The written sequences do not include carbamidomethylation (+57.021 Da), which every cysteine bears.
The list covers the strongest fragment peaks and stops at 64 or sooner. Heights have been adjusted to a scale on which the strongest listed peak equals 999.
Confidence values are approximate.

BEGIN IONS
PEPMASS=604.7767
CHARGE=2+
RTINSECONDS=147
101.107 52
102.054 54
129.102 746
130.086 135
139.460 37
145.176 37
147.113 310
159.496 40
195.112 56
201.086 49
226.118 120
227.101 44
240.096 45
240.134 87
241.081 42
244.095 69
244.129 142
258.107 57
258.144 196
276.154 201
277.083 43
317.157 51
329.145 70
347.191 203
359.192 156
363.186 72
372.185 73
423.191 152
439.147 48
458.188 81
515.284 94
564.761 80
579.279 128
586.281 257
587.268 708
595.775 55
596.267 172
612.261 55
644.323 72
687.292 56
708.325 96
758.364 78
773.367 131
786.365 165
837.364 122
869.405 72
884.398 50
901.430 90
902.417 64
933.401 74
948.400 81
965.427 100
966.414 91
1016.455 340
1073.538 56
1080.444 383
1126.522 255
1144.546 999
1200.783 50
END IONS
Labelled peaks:
ion	m/z
y1 +K	147.113
y2 +E	276.154
y3 +M(+15.99)	423.191
y5 +GV	579.279
y6 +E	708.325
y7 +E	837.364
y8 +Q	965.427
y9 +D	1080.444
b2 +KD	244.129
b3 +Q	372.185
b6 +EEG	687.292
b7 +V	786.365
b8 +M(+15.99)	933.401
y1-18	129.102
y1-17	130.086
y2-18	258.144
y3-64	359.192
y5-64	515.284
y6-64	644.323
y7-64	773.367
y8-64	901.430
y8-17	948.400
y9-64	1016.455
b2-18	226.118
b2-17	227.101
b5-18	612.261
a1	101.107
a7	758.364
p-18^2+	595.775
p-17^2+	596.267
imm(E)	102.054
Proposed sequence: KDQEEGVM(+15.99)EK
Estimated confidence: almost certain
Molecular formula: C48H81N13O21S | Monoisotopic mass: 1207.5391 Da | Mass error: -0.2 ppm | Explained intensity: 55% | Bonds covered: 9 of 9

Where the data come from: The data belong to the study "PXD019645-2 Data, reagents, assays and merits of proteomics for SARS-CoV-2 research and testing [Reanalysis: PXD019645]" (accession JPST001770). Proteins were digested with trypsin. The data come from Orbitrap Fusion Lumos.